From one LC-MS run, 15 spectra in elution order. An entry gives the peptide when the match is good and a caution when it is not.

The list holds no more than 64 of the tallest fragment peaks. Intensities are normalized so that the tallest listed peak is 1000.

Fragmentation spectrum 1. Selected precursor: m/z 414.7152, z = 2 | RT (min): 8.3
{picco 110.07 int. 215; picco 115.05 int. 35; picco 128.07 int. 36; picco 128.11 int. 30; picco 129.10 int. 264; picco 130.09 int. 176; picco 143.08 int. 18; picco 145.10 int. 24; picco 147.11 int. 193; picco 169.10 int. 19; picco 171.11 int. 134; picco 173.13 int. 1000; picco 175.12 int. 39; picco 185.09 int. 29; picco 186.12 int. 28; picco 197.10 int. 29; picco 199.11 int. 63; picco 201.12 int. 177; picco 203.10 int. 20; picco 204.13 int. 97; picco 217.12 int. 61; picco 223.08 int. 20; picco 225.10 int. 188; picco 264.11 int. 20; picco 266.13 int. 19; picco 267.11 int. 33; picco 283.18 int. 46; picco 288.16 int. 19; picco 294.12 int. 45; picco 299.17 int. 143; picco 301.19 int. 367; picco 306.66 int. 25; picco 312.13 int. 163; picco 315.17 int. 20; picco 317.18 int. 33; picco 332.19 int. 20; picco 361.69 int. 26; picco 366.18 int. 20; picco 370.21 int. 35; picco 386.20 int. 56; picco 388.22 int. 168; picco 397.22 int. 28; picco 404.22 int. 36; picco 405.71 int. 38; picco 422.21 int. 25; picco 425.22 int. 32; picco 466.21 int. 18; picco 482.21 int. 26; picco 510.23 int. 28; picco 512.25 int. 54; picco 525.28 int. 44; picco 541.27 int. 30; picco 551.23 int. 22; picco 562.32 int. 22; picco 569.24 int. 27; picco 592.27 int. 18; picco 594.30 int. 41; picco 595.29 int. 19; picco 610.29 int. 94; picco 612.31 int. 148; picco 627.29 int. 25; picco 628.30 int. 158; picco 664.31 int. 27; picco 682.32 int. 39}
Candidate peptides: not identified

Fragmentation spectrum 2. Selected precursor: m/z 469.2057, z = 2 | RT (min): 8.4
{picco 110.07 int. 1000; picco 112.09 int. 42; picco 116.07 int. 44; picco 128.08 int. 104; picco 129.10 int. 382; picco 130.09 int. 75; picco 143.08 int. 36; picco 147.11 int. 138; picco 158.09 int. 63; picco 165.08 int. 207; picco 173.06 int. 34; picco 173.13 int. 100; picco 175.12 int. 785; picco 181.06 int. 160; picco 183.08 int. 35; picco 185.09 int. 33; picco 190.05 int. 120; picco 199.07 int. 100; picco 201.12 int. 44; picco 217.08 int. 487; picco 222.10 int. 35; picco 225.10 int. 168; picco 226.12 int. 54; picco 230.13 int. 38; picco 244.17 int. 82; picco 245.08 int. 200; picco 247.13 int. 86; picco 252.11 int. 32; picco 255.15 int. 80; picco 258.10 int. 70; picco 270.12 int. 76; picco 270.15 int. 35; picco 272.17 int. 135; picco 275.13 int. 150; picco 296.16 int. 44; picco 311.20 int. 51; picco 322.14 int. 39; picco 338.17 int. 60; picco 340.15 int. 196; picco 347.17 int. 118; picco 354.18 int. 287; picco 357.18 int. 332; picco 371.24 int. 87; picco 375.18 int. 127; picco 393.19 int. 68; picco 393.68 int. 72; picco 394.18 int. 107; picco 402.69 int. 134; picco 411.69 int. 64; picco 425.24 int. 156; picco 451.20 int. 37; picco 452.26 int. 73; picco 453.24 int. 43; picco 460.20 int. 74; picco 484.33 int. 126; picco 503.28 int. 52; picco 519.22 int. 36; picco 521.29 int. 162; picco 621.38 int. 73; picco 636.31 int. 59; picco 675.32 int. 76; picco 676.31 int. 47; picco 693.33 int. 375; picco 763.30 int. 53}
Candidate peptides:
#1 DEGDKW(diox)R, 0.90
Bond coverage: 6 of 6
Species: Schistosoma japonicum
Ion assignments: y1 +R = 175.12, y2 +W(diox) = 393.19, y3 +K = 521.29, y4 +D = 636.31, y5 +G = 693.33, y5++ = 347.17, y6++ +E = 411.69, b2 +DE = 245.08, b6 = 763.30, y1-NH3 = 158.09, y2-H2O = 375.18, y3-H2O = 503.28, y5-H2O = 675.32, y5-H2O++ = 338.17, y6-H2O++ = 402.69, a2 = 217.08, prec-H2O++ = 460.20, internal-GDKW(diox) = 519.22, Imm-R-NH3 = 112.09

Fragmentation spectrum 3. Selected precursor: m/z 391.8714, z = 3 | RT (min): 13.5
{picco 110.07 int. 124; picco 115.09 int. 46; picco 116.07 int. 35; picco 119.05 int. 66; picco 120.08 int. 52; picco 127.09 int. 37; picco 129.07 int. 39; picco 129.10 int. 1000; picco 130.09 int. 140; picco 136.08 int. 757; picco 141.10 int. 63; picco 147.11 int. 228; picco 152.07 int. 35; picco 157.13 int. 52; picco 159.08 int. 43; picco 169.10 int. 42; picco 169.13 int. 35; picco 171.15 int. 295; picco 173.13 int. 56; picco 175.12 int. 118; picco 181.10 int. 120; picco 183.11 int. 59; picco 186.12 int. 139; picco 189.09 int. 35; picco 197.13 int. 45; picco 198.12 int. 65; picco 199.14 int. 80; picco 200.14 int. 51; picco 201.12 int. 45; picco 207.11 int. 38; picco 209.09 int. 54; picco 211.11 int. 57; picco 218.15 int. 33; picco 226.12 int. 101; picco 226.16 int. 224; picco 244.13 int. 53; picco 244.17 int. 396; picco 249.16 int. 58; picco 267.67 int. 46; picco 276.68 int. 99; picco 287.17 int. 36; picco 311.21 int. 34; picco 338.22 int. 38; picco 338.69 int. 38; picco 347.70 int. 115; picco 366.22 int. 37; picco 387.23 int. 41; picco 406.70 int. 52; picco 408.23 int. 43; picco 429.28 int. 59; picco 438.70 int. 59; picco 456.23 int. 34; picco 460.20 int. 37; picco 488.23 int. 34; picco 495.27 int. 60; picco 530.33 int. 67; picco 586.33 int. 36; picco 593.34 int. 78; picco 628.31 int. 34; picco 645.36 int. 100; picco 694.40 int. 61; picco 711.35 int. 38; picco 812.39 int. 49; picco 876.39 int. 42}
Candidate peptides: unknown

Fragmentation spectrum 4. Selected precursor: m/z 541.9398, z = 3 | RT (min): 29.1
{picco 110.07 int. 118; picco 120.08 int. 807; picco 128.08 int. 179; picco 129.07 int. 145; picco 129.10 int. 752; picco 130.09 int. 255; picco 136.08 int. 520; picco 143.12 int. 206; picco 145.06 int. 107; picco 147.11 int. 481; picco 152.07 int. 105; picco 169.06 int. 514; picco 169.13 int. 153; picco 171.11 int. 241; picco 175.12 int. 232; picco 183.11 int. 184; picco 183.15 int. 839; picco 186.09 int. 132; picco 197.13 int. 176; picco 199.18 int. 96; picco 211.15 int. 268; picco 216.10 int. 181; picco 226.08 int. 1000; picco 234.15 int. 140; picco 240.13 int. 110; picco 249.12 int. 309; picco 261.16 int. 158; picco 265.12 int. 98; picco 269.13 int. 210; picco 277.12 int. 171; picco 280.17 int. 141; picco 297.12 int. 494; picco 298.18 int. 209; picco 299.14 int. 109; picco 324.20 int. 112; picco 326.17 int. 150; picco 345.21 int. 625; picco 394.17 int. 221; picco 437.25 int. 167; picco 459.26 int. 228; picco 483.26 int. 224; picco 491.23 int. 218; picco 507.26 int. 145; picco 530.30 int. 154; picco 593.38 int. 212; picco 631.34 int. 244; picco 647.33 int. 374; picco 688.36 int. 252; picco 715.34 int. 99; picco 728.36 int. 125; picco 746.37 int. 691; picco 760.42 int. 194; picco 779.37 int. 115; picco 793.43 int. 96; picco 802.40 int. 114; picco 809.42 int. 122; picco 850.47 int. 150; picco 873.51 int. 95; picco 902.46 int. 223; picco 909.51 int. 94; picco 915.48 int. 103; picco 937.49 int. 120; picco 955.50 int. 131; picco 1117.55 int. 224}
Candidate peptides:
#1 AN(-nh3)GAPISQGVDTANPTK, 0.70
Ion assignments: y1 +K = 147.11, y3 +PT = 345.21, y4 +N = 459.26, y5 +A = 530.30, y6 +T = 631.34, y7 +D = 746.37, y9 +GV = 902.46, y11 +SQ = 1117.55, b2 +AN(-nh3) = 169.06, b3 +G = 226.08, b4 +A = 297.12, b5 +P = 394.17, b6 +I = 507.26, b9 +SQG = 779.37, y1-H2O = 129.10, y1-NH3 = 130.09, y7-H2O = 728.36, a4 = 269.13, internal-PIS-H2O = 280.17, internal-PIS = 298.18, internal-PISQG = 483.26

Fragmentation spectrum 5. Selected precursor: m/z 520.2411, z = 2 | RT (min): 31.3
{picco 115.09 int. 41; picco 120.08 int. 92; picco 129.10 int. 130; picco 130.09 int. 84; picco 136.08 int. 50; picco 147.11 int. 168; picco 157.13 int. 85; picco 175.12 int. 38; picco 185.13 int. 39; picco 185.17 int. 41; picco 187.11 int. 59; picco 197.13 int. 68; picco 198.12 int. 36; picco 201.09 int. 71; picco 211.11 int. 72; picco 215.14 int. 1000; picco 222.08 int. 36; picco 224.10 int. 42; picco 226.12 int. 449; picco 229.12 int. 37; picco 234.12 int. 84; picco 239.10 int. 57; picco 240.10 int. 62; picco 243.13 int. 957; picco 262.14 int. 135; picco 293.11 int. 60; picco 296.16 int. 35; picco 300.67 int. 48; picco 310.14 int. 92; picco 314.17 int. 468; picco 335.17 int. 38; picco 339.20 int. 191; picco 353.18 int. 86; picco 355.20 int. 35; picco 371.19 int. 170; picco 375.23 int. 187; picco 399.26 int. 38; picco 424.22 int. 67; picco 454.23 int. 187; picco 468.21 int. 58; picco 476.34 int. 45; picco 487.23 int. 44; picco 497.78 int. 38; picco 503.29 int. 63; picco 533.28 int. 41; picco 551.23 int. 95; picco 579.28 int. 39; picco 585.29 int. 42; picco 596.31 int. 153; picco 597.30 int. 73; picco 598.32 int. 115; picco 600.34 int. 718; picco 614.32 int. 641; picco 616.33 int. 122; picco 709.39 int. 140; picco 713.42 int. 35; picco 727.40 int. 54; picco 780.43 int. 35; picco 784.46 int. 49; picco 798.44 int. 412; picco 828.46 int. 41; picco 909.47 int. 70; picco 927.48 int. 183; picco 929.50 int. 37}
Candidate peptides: unknown

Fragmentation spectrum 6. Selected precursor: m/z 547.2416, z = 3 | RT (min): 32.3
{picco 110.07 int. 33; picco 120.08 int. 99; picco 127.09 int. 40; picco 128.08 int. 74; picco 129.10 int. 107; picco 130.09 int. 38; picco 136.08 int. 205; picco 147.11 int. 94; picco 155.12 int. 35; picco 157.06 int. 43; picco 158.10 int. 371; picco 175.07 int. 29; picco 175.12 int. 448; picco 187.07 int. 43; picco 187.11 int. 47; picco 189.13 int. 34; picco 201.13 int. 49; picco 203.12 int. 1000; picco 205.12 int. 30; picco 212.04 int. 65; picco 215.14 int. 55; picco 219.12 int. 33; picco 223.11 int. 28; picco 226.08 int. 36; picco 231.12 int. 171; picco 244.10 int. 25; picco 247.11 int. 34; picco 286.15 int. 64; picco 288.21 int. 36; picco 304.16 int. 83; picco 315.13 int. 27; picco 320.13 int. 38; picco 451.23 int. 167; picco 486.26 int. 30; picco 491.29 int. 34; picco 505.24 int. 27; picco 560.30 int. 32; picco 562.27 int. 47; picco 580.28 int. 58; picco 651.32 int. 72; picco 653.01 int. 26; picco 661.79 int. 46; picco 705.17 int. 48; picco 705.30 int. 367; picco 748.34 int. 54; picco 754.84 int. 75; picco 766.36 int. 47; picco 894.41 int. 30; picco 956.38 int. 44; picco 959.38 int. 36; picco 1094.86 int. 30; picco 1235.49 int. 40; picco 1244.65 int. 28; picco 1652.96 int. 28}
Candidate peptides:
#1 MVSSYVGENAEFER and a sodium ion in place of a proton (+21.982 Da), position not fixed by the fragments, 0.90
Species: Homo sapiens
Ion assignments: y1 +R = 175.12, y2 +E = 304.16, y3 +F = 451.23, y4 +E = 580.28, y5 +A = 651.32, y11++ = 661.79, y12++ +S = 705.30, y13++ +V = 754.84, b2 +MV = 231.12, y2-H2O = 286.15, y4-H2O = 562.27, y6-NH3 = 748.34, y8-NH3 = 956.38, a2 = 203.12, internal-SS-H2O = 157.06, internal-SS = 175.07, internal-VS = 187.11, Imm-F = 120.08, Imm-Y = 136.08

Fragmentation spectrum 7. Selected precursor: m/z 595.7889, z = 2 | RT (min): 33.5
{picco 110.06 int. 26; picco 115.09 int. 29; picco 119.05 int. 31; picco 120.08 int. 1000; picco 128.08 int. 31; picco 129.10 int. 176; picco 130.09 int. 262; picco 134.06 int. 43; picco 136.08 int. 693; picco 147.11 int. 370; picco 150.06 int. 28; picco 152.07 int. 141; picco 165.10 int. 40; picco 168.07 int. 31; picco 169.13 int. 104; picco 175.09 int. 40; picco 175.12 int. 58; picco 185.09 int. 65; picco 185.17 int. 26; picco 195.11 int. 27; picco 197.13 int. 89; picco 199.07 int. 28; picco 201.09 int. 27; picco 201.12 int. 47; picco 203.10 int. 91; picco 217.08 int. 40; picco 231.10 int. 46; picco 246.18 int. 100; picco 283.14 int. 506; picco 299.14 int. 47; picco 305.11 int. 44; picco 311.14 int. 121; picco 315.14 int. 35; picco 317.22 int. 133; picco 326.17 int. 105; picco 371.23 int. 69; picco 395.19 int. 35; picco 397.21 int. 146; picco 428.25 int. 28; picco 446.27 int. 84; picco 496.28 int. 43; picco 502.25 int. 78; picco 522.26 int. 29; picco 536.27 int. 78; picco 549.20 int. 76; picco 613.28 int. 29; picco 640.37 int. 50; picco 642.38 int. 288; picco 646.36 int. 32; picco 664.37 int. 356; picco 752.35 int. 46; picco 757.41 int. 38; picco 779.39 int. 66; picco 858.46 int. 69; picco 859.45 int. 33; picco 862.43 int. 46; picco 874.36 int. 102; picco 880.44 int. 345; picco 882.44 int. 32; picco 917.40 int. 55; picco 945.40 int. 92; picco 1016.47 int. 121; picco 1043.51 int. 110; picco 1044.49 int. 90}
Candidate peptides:
#1 FYTDPVEAVK with a sodium ion in place of a proton (+21.982 Da) (unlocalised), 0.90
Species: Homo sapiens
Ion assignments: y1 +K = 147.11, y2 +V = 246.18, y3 +A = 317.22, y4 +E = 446.27, y6 +PV = 642.38, y7 +D(na) = 779.39, y8 +T = 880.44, y9 +Y = 1043.51, y9++ = 522.26, b2 +FY = 311.14, b4 +TD(na) = 549.20, b7 +PVE = 874.36, b8 +A = 945.40, y1-H2O = 129.10, y1-NH3 = 130.09, y4-H2O = 428.25, y8-H2O = 862.43, a2 = 283.14, a8 = 917.40, internal-PV-CO = 169.13, internal-PV = 197.13, internal-EA = 201.09, internal-PVE = 326.17, internal-PVEA = 397.21, internal-PVEAV = 496.28, Imm-F = 120.08, Imm-Y = 136.08

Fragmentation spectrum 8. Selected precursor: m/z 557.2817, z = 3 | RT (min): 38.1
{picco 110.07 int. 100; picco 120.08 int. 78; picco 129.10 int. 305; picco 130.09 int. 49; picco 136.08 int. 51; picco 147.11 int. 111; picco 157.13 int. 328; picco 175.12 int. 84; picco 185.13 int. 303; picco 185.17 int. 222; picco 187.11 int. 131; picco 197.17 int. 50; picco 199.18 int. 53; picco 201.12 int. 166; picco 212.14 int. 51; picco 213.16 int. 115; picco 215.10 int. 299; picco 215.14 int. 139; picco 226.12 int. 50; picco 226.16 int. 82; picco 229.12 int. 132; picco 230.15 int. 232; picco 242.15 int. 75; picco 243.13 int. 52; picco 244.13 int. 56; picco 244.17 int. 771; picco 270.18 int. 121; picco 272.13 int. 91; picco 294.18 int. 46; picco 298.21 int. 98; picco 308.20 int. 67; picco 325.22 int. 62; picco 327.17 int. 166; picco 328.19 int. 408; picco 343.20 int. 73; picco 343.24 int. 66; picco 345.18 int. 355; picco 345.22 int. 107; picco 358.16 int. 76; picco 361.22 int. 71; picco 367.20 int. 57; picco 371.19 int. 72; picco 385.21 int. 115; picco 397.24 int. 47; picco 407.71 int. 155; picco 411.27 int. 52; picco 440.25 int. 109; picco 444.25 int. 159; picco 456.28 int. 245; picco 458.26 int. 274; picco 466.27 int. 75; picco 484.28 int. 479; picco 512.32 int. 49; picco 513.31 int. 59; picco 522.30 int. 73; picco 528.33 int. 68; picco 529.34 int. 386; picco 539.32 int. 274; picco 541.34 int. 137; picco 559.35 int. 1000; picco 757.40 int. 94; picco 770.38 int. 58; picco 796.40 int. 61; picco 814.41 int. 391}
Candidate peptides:
#1 HWPFM(ox)VVNDAGRPK, 0.35
Ion assignments: y1 +K = 147.11, y2 +P = 244.17, y5 +AGR = 528.33, y7 +ND = 757.40, b5++ = 358.16, y1-H2O = 129.10, y1-NH3 = 130.09, y2-H2O = 226.16, Imm-H = 110.07, Imm-F = 120.08

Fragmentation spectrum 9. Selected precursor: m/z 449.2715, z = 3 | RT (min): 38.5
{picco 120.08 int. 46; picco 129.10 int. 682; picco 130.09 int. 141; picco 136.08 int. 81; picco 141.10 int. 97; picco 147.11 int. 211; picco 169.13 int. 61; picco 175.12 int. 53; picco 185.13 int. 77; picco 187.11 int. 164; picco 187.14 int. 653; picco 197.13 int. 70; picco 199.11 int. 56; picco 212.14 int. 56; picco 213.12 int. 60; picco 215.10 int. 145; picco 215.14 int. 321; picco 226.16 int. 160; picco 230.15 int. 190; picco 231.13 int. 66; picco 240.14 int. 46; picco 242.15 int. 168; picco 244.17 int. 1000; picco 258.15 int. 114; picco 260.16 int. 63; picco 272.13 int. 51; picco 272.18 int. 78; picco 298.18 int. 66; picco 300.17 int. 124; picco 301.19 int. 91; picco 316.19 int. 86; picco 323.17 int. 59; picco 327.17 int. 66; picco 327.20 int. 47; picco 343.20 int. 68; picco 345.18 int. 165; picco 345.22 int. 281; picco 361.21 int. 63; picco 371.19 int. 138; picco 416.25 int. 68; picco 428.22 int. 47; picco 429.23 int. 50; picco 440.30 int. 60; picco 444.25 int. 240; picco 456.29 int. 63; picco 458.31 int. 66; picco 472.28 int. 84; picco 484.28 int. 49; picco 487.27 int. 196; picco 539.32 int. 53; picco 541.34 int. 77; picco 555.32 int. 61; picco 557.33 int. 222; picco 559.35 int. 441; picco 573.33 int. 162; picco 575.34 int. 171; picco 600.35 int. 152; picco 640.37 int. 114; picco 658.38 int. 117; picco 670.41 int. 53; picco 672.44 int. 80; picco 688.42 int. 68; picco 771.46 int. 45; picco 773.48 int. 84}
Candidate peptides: no peptide assigned

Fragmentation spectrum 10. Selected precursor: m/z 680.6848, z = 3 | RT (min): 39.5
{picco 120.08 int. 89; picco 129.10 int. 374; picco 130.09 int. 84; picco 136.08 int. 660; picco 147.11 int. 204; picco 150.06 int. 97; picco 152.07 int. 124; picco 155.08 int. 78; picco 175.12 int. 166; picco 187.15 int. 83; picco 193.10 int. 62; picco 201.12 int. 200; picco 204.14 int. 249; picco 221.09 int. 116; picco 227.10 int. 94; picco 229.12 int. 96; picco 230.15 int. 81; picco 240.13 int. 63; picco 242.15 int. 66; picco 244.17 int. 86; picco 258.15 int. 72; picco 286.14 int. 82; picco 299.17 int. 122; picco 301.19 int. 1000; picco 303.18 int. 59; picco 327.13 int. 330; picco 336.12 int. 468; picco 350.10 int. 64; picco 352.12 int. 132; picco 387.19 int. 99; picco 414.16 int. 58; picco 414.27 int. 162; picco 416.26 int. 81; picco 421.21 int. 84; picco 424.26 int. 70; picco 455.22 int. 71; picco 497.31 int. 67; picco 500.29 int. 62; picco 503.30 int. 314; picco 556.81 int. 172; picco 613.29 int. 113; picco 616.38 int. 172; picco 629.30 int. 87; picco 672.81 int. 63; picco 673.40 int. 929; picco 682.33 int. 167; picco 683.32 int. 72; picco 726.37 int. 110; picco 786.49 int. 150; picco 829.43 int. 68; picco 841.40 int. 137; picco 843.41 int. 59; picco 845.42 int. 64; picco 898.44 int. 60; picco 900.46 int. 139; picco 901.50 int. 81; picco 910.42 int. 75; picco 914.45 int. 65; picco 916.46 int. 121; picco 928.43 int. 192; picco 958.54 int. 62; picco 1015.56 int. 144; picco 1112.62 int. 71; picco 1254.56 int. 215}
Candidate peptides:
#1 KEEPEIDSPGGDIGLSLQR, 0.99
Bond coverage: 15 of 18
Species: Homo sapiens
Ion assignments: y1 +R = 175.12, y2 +Q = 303.18, y3 +L = 416.26, y4 +S = 503.30, y5 +L = 616.38, y6 +G = 673.40, y7 +I = 786.49, y9 +GD = 958.54, y10 +G = 1015.56, y11 +P = 1112.62, y11++ = 556.81, b2 +KE = 258.15, b3 +E = 387.19, b5 +PE = 613.29, b6 +I = 726.37, b7 +D = 841.40, b8 +S = 928.43, b12 = 1254.56, b2-H2O = 240.13, b8-H2O = 910.42, a2 = 230.15, internal-GDI = 286.14, internal-PGGD = 327.13, internal-PEID = 455.22

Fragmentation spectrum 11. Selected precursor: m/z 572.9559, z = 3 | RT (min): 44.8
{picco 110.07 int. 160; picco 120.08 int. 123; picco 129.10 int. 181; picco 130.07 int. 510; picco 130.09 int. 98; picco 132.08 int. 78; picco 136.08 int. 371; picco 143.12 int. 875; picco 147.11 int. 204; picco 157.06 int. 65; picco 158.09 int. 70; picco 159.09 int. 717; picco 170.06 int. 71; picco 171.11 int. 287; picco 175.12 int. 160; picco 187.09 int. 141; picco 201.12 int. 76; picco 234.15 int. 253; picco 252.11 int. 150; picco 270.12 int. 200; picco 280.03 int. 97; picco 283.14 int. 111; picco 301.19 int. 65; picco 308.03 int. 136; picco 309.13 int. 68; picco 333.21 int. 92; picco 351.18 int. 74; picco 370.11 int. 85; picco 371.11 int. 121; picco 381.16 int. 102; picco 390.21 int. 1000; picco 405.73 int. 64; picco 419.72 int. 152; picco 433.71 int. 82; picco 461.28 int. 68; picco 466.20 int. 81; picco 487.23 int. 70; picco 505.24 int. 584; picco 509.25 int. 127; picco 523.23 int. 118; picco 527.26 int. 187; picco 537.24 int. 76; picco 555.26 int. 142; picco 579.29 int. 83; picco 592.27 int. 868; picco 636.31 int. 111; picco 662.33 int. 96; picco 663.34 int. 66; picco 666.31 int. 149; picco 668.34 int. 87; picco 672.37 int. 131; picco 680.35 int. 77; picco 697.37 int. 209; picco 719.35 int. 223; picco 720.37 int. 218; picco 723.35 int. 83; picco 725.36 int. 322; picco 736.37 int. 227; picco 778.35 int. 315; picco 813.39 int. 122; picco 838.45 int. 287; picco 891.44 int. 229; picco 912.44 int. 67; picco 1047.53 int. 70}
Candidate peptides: unassigned

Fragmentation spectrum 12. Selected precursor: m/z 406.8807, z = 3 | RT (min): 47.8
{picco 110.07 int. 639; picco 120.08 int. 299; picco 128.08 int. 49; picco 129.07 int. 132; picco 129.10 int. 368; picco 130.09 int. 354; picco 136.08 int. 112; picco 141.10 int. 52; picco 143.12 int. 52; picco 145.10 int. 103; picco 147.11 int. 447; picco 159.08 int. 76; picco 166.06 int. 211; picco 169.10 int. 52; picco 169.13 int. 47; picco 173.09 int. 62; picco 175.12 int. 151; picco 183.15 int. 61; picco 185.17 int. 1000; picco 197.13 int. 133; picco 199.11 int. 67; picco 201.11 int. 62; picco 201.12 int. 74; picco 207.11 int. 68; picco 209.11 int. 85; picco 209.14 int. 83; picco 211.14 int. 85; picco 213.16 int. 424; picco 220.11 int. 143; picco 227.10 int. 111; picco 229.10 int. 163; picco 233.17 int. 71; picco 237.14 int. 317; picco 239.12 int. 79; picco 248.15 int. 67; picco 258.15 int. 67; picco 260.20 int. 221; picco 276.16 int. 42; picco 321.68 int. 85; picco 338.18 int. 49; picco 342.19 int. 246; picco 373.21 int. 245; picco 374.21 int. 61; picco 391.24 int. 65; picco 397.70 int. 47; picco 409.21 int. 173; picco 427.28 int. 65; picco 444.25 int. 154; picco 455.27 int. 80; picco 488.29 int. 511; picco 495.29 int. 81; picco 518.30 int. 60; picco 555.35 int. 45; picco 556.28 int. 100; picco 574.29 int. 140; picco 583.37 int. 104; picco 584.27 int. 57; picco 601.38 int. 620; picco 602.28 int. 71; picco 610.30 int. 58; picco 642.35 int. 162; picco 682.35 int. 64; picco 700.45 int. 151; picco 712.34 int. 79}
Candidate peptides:
#1 VHTAQTHAPEK, 0.99
Bond coverage: 7 of 10
Ion assignments: y1 +K = 147.11, y2 +E = 276.16, y3 +P = 373.21, y4 +A = 444.25, y6 +TH = 682.35, b2 +VH = 237.14, b3 +T = 338.18, y1-H2O = 129.10, y1-NH3 = 130.09, y2-H2O = 258.15, a2 = 209.14, Imm-H = 110.07

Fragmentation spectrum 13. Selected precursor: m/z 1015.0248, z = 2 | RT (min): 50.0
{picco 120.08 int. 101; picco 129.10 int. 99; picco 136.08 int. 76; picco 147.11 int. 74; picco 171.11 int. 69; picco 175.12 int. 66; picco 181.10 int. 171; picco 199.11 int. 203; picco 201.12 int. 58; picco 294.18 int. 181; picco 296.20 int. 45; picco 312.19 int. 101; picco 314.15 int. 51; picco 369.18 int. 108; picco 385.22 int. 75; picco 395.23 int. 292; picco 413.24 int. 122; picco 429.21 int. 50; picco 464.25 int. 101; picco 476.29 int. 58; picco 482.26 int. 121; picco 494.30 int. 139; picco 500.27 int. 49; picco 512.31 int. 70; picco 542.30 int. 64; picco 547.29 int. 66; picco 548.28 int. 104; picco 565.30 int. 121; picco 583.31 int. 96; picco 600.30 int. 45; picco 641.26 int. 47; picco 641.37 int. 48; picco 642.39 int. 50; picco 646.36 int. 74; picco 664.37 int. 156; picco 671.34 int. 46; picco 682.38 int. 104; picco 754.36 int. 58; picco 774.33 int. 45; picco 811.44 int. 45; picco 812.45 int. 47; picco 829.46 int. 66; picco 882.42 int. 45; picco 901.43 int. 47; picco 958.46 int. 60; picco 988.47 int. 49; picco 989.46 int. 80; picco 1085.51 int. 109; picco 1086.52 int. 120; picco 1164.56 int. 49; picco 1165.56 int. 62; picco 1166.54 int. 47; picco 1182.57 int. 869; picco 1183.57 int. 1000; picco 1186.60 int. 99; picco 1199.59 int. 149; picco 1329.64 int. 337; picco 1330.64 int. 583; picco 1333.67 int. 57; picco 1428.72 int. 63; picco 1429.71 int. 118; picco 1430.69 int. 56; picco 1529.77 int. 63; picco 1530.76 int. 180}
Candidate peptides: no reliable match

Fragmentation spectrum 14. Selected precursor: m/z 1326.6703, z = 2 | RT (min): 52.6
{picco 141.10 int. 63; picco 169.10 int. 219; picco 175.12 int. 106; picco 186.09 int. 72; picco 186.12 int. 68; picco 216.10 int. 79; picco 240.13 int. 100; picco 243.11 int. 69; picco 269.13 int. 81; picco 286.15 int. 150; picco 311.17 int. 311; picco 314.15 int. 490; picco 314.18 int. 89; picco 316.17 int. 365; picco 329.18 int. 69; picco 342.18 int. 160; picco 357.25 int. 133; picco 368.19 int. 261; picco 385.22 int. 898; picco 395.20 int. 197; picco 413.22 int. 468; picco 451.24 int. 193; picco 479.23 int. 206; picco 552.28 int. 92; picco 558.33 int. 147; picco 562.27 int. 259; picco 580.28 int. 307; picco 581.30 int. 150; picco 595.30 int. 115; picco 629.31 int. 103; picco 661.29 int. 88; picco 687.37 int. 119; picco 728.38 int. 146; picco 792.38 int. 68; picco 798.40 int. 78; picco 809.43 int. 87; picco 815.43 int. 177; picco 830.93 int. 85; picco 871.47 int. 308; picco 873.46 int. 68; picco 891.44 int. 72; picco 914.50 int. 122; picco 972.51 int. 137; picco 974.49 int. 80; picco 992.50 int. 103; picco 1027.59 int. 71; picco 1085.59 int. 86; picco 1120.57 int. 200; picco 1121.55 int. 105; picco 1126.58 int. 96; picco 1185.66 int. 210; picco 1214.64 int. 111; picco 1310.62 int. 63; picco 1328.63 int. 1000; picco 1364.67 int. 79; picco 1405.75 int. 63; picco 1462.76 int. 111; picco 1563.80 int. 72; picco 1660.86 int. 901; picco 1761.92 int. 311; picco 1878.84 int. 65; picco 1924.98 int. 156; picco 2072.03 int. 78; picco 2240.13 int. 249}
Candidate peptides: unknown

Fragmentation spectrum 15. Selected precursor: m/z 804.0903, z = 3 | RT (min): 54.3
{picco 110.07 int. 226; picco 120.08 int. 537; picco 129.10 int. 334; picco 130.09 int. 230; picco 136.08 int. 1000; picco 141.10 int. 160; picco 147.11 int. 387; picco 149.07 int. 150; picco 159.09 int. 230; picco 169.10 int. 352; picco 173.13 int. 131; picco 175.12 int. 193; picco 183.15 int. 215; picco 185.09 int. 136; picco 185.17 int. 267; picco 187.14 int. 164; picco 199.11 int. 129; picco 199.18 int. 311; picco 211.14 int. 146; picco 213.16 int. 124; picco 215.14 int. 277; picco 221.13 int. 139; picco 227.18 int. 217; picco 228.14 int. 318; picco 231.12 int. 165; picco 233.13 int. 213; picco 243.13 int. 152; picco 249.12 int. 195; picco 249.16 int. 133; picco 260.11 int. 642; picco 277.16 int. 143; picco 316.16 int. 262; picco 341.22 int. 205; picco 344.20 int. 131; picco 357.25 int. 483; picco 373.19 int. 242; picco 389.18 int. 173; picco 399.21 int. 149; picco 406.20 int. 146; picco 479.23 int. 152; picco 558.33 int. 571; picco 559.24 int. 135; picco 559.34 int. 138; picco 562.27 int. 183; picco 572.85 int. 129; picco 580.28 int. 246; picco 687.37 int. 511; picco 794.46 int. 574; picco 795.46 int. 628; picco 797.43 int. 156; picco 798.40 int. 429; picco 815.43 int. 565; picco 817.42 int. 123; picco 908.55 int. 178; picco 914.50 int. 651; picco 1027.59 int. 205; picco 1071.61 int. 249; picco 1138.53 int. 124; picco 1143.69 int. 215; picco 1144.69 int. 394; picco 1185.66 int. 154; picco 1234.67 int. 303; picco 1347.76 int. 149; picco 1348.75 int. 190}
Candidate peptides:
#1 AGVPAFYTPTGYGTLVQEGGSPIK, 0.90
Bond coverage: 9 of 23
Species: Homo sapiens
Ion assignments: y1 +K = 147.11, y3 +PI = 357.25, y6 +GGS = 558.33, y7 +E = 687.37, y8 +Q = 815.43, y9 +V = 914.50, y10 +L = 1027.59, y12 +GT = 1185.66, b3 +AGV = 228.14, y1-H2O = 129.10, y1-NH3 = 130.09, y8-H2O++ = 399.21, prec-NH3+++ = 798.40, internal-PAF = 316.16, internal-LVQ = 341.22, internal-PAFY = 479.23, internal-PAFYT = 580.28, Imm-F = 120.08, Imm-Y = 136.08

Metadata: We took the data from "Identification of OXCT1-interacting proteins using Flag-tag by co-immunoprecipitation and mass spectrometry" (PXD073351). This sample is of Homo sapiens origin. The sample: strain: Huh7; material: cells; extract: Flag immunoprecipitate, in-gel trypsin digest. Peptides were produced with trypsin as the protease. Instrument: Q Exactive HF-X, HCD.